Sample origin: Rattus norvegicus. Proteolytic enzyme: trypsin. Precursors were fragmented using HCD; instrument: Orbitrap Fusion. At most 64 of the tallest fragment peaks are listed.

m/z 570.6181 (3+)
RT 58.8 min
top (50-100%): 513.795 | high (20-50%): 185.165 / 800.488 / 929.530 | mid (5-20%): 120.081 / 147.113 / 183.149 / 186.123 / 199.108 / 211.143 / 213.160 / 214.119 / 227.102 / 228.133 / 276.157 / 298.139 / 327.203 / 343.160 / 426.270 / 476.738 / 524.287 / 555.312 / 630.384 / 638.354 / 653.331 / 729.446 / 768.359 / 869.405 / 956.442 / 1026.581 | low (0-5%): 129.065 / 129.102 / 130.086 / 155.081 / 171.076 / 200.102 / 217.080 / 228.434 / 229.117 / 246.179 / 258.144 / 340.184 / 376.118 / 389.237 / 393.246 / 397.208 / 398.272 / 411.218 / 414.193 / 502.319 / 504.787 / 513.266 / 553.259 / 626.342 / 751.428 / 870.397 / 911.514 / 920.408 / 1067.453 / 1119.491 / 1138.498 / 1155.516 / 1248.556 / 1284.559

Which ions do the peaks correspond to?
120.081 (imm F); 129.102 (y1-18); 130.086 (y1-17); 147.113 (y1); 185.165 (a2); 213.160 (b2); 246.179 (y2); 327.203 (b3); 343.160 (internal NVE); 376.118 (internal DEM); 393.246 (y3); 398.272 (a4); 426.270 (b4); 524.287 (y4); 555.312 (b5); 626.342 (b6); 653.331 (y5); 768.359 (y6); 869.405 (y7); 956.442 (y8); 1067.453 (y9-17); 1138.498 (y10-17); 1155.516 (y10); 1284.559 (y11)

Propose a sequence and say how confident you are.
VLNVEAQSTDEMFVK [99%]
Likely also present: LPEAVQLIEK (2+), giving 211.143 (b2); 276.157 (y2); 340.184 (b3); 389.237 (y3); 502.319 (y4); 630.384 (y5); 729.446 (y6); 751.428 (b7); 800.488 (y7); 929.530 (y8); 1026.581 (y9)